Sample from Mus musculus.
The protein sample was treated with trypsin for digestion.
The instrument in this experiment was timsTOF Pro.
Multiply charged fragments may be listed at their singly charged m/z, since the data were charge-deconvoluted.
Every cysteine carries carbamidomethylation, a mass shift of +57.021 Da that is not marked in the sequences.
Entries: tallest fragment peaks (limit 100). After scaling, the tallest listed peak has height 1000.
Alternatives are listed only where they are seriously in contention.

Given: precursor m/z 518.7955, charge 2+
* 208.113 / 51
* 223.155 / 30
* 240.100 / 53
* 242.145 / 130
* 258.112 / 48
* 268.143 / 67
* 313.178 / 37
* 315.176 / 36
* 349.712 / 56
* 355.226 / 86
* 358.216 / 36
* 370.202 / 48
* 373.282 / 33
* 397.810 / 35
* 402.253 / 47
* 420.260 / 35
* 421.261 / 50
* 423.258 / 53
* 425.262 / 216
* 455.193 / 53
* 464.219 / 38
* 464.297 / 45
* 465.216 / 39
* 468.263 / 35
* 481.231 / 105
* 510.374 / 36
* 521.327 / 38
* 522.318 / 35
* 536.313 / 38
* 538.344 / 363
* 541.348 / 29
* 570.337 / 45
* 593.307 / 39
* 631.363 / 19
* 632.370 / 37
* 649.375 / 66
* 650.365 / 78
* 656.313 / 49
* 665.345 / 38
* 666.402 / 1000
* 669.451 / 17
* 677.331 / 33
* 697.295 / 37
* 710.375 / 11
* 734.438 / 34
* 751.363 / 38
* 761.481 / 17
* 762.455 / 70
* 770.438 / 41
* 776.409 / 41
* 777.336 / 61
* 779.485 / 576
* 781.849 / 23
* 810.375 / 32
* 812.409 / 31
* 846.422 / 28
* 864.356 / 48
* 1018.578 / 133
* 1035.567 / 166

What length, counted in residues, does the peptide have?
Its length is 8 residues.

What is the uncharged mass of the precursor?
1035.576 Da. Working: subtract the proton mass 1.00728 from the m/z, then multiply by 2.

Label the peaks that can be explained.
mz,ion
666.40,y5
779.49,y6
538.34,y4
425.26,y3
762.46,y6-NH3
649.38,y5-NH3
240.10,b2-H2O

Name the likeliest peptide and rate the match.
1. EQIQLLHR 0.98

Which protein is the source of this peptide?
Nesprin-2 (Syne2, Q6ZWQ0), residues 5876 to 5883.

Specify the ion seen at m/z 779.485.
The peak at m/z 779.485 is assigned to y6, which represents the last 6 residues (IQLLHR), charge 1+.

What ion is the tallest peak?
Ion y5 is the peak at m/z 666.402: the last 5 residues (QLLHR), charge 1+.

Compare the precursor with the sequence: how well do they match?
Since the calculated m/z is 518.7985, the error works out to -5.9 ppm.